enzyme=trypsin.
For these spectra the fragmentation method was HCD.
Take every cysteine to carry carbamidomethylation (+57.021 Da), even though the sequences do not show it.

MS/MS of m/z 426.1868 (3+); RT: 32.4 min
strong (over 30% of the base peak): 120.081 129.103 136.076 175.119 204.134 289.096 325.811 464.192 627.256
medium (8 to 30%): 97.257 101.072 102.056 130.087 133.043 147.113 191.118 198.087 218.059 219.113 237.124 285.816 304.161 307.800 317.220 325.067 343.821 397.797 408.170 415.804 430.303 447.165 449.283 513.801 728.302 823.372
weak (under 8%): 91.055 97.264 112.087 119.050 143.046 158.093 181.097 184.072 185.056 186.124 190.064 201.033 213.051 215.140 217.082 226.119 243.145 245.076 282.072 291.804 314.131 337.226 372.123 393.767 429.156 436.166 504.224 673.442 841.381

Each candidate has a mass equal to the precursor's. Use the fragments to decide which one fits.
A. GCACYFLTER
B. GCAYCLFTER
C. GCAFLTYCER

Selected: C, GCAFLTYCER.

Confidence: 0.99
Fragment matches: 175.12 (y1) | 304.16 (y2) | 464.19 (y3) | 627.26 (y4) | 314.13 (y4++) | 728.30 (y5) | 841.38 (y6) | 218.06 (b2) | 289.10 (b3) | 436.17 (b4) | 158.09 (y1-NH3) | 447.17 (y3-NH3) | 823.37 (y6-H2O) | 190.06 (a2) | 408.17 (a4) | 191.12 (int(AF-CO)) | 215.14 (int(LT)) | 219.11 (int(AF)) | 102.06 (immonium E) | 112.09 (immonium R-NH3) | 120.08 (immonium F) | 133.04 (immonium C(cam)) | 136.08 (immonium Y)